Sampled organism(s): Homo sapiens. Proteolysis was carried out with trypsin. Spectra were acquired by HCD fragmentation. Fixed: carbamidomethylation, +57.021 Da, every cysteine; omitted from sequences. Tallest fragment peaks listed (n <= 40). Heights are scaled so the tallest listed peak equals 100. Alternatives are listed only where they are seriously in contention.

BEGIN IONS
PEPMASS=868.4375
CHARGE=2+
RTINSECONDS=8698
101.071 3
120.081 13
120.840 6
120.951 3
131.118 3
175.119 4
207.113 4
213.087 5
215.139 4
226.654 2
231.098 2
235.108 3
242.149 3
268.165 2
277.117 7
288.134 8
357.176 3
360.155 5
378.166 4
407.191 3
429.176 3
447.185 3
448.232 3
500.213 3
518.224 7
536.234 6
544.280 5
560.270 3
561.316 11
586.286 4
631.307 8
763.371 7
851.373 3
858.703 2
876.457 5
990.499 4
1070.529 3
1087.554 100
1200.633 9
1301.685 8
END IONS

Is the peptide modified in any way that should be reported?
No reportable modification.

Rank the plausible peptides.
ASFETLPNISDLCLR - 99%

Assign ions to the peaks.
120.081 imm F | 175.119 y1 | 207.113 internal SF-28 | 213.087 internal ET-18 | 215.139 internal TL | 231.098 internal ET | 235.108 internal SF | 277.117 internal FE | 288.134 b3-18 | 360.155 internal FET-18 | 378.166 internal FET | 448.232 y3 | 518.224 b5-18 | 536.234 b5 | 544.280 y9^2+ | 561.316 y4 | 631.307 b6-18 | 763.371 y6 | 876.457 y7 | 990.499 y8 | 1070.529 y9-17 | 1087.554 y9 | 1200.633 y10 | 1301.685 y11

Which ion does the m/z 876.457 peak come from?
The signal at m/z 876.457 corresponds to y7, namely the last 7 residues (ISDLCLR), charge 1+.

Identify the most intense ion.
m/z: 1087.554 | Ion: y9 | Description: the last 9 residues (PNISDLCLR), charge 1+

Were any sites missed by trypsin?
Count: 0.